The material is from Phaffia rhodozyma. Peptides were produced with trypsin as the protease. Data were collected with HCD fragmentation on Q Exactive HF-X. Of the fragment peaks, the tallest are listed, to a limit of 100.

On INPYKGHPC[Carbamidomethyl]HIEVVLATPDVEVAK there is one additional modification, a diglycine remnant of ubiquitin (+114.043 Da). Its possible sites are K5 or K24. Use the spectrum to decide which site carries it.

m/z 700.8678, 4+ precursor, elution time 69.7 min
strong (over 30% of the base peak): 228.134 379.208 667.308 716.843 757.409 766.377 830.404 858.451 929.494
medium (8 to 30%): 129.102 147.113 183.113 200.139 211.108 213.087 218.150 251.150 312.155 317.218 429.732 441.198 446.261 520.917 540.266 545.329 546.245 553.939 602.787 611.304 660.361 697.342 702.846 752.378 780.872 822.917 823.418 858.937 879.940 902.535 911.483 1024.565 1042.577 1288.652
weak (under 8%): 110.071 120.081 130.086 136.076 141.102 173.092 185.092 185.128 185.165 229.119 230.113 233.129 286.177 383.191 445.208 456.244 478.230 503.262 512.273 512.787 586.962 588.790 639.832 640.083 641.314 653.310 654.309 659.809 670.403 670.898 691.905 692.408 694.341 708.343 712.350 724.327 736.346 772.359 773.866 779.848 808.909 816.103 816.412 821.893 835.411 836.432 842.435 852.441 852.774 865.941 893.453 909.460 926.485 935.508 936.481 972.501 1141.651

site: K5 | peptide: INPYK[GG]GHPC[Carbamidomethyl]HIEVVLATPDVEVAK. The assignment to K5 agrees with y7++ at 379.208, y7 at 757.409 and y9 at 929.494, while the assignment to K24 does not.

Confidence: 99%
Peak annotations: y7 = 757.409, b2 = 228.134, y7++ = 379.208, y8 = 858.451, y9 = 929.494, b13++ = 830.404, b14++ = 879.940, b12++ = 780.872, b2-NH3 = 211.108, y10 = 1042.577, y5 = 545.329, internal-PDVE = 441.198, b13+++ = 553.939, a2 = 200.139, internal-PDVEV = 540.266, y6 = 660.361, internal-PDV = 312.155, internal-PYK[GG]GH = 697.342, y8++ = 429.732, internal-PD = 213.087, y3 = 317.218, b12+++ = 520.917, y1 = 147.113, y9-H2O = 911.483, internal-HI = 251.150, y2 = 218.150, internal-PDVEVA = 611.304, y10-H2O = 1024.565, y4 = 446.261, y1-H2O = 129.102, b15++ = 936.481, imm H = 110.071, y11 = 1141.651, b14+++ = 586.962, y10-H2O++ = 512.787, y1-NH3 = 130.086, internal-AT = 173.092, internal-LA = 185.128, imm Y = 136.076, internal-PYK[GG] = 503.262, y9-H2O++ = 456.244, internal-LAT = 286.177, b13-NH3++ = 821.893, internal-PC[Carbamidomethyl]HIEV = 736.346, b12-NH3++ = 772.359, b10++ = 659.809, internal-EV = 229.119, internal-PD-CO = 185.092